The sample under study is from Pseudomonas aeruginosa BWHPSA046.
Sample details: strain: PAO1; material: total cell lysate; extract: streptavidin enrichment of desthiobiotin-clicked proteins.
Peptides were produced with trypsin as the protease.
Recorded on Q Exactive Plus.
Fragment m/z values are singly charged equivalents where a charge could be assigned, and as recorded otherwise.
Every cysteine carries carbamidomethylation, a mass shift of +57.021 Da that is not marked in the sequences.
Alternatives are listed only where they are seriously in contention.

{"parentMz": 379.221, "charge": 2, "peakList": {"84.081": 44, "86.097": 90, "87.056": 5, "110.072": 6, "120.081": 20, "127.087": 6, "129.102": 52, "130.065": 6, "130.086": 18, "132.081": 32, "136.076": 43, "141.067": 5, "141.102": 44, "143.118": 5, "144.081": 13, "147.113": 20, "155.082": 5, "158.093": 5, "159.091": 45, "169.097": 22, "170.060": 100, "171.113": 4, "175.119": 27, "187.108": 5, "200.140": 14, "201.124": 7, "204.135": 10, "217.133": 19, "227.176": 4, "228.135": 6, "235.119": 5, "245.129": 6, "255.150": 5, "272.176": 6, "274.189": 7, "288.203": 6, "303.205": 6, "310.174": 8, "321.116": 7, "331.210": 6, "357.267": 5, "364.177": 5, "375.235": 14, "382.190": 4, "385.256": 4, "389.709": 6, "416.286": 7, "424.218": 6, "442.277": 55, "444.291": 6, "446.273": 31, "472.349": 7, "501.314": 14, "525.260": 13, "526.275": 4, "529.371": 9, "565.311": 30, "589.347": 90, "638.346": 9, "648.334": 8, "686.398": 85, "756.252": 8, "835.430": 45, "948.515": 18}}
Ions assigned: y1 = 175.119, y2 = 288.203, y3 = 385.256, y4 = 442.277, y5 = 589.347, y6 = 686.398, b2 = 169.097, y1-NH3 = 158.093, b6-H2O = 565.311, a2 = 141.102, L/I immonium = 86.097, F immonium = 120.081
Proposed peptides:
1) APFGPLR - 0.99
PTMs: none; Formula: C36H56N10O8; Theoretical neutral mass: 756.4283 Da; Share of listed intensity explained: 39%; Bond coverage: 6 of 6